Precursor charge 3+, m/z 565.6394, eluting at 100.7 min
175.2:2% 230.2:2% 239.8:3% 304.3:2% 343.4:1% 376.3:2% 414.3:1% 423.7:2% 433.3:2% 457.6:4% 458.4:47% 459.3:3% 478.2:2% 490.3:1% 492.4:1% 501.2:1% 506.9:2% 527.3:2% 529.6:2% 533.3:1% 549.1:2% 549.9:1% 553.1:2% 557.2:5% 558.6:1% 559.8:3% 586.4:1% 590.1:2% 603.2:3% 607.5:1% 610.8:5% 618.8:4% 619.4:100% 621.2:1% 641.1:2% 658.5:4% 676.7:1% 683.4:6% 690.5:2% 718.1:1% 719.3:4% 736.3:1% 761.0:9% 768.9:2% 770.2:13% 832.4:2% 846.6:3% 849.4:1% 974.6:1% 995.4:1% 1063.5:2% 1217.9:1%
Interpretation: [TMT6plex]-LDPQYLEEFRR
ID confidence: confident
Close rivals: nothing close
Modified residues: a TMT 6/10/11-plex tag on the N-terminus
Molecular formula: C74[13C]4H120N19[15N]O22
Bonds covered: 6 of 10
Protein match: ADPribosylglycohydrolase superfamily protein (PAPYR_3666, A0ABQ8UP89)
Organism: Paratrimastix pyriformis
Matched peaks:
175.2:2%(y1) 230.2:2%(?) 239.8:3%(y3^2) 304.3:2%(y4^2) 343.4:1%(?) 376.3:2%(?) 414.3:1%(?) 423.7:2%(?) 433.3:2%(?) 457.6:4%(?) 458.4:47%(b2) 459.3:3%(b2 13C) 478.2:2%(?) 490.3:1%(?) 492.4:1%(?) 501.2:1%(?) 506.9:2%(y7^2) 527.3:2%(?) 529.6:2%(?) 533.3:1%(?) 549.1:2%(?) 549.9:1%(?) 553.1:2%(?) 557.2:5%(?) 558.6:1%(?) 559.8:3%(precursor-H2O^3) 586.4:1%(?) 590.1:2%(?) 603.2:3%(?) 607.5:1%(?) 610.8:5%(?) 618.8:4%(?) 619.4:100%(y9^2) 621.2:1%(?) 641.1:2%(?) 658.5:4%(?) 676.7:1%(?) 683.4:6%(b4) 690.5:2%(?) 718.1:1%(?) 719.3:4%(?) 736.3:1%(?) 761.0:9%(b10^2) 768.9:2%(?) 770.2:13%(?) 832.4:2%(?) 846.6:3%(b5) 849.4:1%(?) 974.6:1%(?) 995.4:1%(?) 1063.5:2%(?) 1217.9:1%(?)

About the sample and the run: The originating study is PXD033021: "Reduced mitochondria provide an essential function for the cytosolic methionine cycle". The sample was taken from Paratrimastix pyriformis. Experimental condition: material: cells; tmt channels: differential centrifugation subcellular fractions (LOPIT). Enzyme used for proteolysis: trypsin. These are CID spectra acquired on Orbitrap Fusion. Fragments were measured at unit resolution, so match them within 0.5 m/z.